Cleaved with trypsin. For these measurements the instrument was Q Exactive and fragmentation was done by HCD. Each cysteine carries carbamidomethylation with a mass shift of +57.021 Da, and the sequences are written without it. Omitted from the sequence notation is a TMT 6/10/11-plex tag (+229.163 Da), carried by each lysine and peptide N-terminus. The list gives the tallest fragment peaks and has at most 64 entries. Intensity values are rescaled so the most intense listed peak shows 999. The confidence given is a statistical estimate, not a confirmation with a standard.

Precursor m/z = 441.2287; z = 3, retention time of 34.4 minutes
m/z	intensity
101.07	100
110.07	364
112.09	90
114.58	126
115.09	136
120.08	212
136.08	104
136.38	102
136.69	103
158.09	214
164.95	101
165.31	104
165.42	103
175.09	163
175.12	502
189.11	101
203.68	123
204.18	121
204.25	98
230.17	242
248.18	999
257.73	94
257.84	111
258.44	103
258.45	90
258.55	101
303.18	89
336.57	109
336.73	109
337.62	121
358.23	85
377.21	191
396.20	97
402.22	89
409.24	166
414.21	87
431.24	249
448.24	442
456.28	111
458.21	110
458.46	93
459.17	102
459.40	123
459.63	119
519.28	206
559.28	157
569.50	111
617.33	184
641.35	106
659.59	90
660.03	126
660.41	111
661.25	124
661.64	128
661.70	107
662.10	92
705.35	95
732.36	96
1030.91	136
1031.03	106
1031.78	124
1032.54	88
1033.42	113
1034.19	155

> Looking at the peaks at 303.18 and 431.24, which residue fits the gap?
The observed gap, 128.06, agrees with the residue mass of glutamine (Q), 128.06.

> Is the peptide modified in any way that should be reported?
Yes. The peptide carries the following: oxidation on M1.

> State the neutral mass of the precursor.
The neutral mass is 1320.664 Da, from (m/z − 1.00728) × 3.

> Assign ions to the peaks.
Q immonium at 101.07, R-NH3 immonium at 112.09, y1-NH3 at 158.09, y1 at 175.12, cleaved tag at 230.17, y2 at 303.18, b1 at 377.21, y3-NH3 at 414.21, y3 at 431.24, b2 at 448.24, b3 at 519.28, y5 at 617.33, b5-CH4SO at 641.35, b5 at 705.35, y6 at 732.36

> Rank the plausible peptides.
M(ox)AAADSVQQR [99%]

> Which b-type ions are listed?
b1, b2, b3 and b5.

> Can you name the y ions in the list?
y1, y2, y3, y5 and y6.

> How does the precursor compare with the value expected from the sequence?
m/z (calc) = 441.2292; error = -1.2 ppm.